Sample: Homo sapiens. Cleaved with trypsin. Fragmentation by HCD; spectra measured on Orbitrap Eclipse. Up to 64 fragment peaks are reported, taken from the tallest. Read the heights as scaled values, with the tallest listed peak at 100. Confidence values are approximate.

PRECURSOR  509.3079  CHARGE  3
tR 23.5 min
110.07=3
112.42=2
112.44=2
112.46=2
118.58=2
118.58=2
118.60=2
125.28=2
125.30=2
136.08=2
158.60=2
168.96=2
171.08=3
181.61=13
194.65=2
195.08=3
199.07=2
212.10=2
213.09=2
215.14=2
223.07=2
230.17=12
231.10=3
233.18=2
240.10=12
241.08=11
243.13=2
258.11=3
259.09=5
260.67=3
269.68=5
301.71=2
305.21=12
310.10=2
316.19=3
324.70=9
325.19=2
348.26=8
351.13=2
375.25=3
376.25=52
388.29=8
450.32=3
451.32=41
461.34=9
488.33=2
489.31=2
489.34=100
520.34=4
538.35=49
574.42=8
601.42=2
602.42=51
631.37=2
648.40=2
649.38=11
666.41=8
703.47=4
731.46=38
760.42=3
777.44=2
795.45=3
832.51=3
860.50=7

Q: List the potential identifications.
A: (+304.21)-ALLEEQSK(+304.21) (99%)

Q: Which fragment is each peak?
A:
m/z 451.32: y1
m/z 538.35: y2
m/z 269.68: y2^2
m/z 666.41: y3
m/z 795.45: y4
m/z 376.25: b1
m/z 489.34: b2
m/z 602.42: b3
m/z 731.46: b4
m/z 860.50: b5
m/z 520.34: y2-H2O
m/z 260.67: y2-H2O^2
m/z 648.40: y3-H2O
m/z 649.38: y3-NH3
m/z 324.70: y3-H2O^2
m/z 325.19: y3-NH3^2
m/z 777.44: y4-H2O
m/z 348.26: a1
m/z 461.34: a2
m/z 574.42: a3
m/z 703.47: a4
m/z 832.51: a5
m/z 215.14: internal LE-CO
m/z 231.10: internal EE-CO
m/z 240.10: internal EQ-H2O
m/z 241.08: internal EE-H2O
m/z 243.13: internal LE
m/z 258.11: internal EQ
m/z 259.09: internal EE
m/z 305.21: whole tag

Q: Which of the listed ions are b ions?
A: b1, b2, b3, b4 and b5.